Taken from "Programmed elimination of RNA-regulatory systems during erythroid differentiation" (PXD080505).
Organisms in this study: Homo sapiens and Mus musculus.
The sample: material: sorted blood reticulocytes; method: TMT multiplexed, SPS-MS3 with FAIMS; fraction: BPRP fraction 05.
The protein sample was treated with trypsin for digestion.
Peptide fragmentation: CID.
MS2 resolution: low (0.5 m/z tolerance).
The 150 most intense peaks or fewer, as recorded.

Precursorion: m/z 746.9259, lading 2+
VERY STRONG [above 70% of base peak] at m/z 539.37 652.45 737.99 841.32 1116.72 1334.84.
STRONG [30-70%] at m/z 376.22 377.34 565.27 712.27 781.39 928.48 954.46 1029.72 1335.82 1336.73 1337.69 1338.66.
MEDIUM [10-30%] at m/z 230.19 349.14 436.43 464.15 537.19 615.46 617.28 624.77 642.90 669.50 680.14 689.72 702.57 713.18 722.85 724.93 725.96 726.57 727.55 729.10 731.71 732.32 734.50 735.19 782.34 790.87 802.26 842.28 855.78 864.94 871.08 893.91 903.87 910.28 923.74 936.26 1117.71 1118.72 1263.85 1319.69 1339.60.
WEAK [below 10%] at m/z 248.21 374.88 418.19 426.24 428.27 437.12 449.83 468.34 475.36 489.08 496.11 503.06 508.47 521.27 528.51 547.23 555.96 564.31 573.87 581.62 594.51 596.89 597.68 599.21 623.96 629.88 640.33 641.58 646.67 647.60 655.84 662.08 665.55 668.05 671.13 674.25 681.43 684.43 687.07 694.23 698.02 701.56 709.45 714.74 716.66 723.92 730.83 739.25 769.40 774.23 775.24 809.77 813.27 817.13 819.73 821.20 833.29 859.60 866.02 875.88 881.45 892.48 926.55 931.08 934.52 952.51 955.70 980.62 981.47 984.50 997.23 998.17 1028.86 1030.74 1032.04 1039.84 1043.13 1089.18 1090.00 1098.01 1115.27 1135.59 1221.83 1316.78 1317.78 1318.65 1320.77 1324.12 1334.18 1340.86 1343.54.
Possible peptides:
  [TMT6plex]-FSTFELYK[TMT6plex] - 99%
Monoisotopic mass: 1491.8379 Da; Cleavages seen: 7 of 7; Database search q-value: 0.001; Protein match: Mitochondrial 2-oxodicarboxylate carrier (Slc25a21, Q8BZ09); Species: Mus musculus
Identified fragments:
376.22 → y1
539.37 → y2
652.45 → y3
781.39 → y4
928.48 → y5
1029.72 → y6
1116.72 → y7
464.15 → b2
565.27 → b3
712.27 → b4
841.32 → b5
954.46 → b6
521.27 → y2-18
547.23 → b3-18
349.14 → a1
436.43 → a2
537.19 → a3
737.99 → parent-18^2
713.18 → b4+i
782.34 → y4+i
842.28 → b5+i
1030.74 → y6+i
1117.71 → y7+i